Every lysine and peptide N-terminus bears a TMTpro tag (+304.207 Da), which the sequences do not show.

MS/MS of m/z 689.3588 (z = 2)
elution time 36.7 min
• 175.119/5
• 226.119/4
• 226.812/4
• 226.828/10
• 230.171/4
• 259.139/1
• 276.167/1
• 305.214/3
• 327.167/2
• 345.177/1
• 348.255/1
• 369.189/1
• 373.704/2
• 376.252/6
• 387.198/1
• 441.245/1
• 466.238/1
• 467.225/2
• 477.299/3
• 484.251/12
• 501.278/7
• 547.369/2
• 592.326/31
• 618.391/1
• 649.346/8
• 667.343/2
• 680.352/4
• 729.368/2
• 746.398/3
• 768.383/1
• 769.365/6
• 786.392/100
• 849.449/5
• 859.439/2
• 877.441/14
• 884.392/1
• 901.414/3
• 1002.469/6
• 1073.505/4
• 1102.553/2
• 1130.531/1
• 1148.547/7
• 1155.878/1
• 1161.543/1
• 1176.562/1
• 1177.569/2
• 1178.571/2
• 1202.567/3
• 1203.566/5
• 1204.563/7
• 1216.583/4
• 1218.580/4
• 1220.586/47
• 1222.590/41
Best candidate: ATDGPMPQTR
Confidence: near certain
Modified residues: only the fixed ones | Formula: C51[13C]7H97N15[15N]2O19S | Mass error: -0.9 ppm | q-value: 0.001 | Order not shown by the fragments: P7-Q8
Marked peaks:
• 175.119/5 = y1
• 226.119/4 = PQ internal
• 226.812/4 = n/a
• 226.828/10 = n/a
• 230.171/4 = n/a
• 259.139/1 = y2-NH3
• 276.167/1 = y2
• 305.214/3 = tag ion
• 327.167/2 = PQT internal
• 345.177/1 = n/a
• 348.255/1 = a1
• 369.189/1 = n/a
• 373.704/2 = n/a
• 376.252/6 = b1
• 387.198/1 = y3-NH3
• 441.245/1 = n/a
• 466.238/1 = n/a
• 467.225/2 = n/a
• 477.299/3 = b2
• 484.251/12 = y4-NH3
• 501.278/7 = y4
• 547.369/2 = n/a
• 592.326/31 = b3
• 618.391/1 = n/a
• 649.346/8 = b4
• 667.343/2 = n/a
• 680.352/4 = parent-H2O++
• 729.368/2 = y6
• 746.398/3 = b5
• 768.383/1 = y7-H2O
• 769.365/6 = y7-NH3
• 786.392/100 = y7
• 849.449/5 = a6
• 859.439/2 = b6-H2O
• 877.441/14 = b6
• 884.392/1 = y8-NH3
• 901.414/3 = y8
• 1002.469/6 = y9
• 1073.505/4 = n/a
• 1102.553/2 = b8
• 1130.531/1 = n/a
• 1148.547/7 = n/a
• 1155.878/1 = n/a
• 1161.543/1 = n/a
• 1176.562/1 = n/a
• 1177.569/2 = n/a
• 1178.571/2 = n/a
• 1202.567/3 = n/a
• 1203.566/5 = n/a
• 1204.563/7 = n/a
• 1216.583/4 = n/a
• 1218.580/4 = n/a
• 1220.586/47 = n/a
• 1222.590/41 = n/a

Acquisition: Enzyme: trypsin. Spectrometer: Orbitrap Fusion Lumos.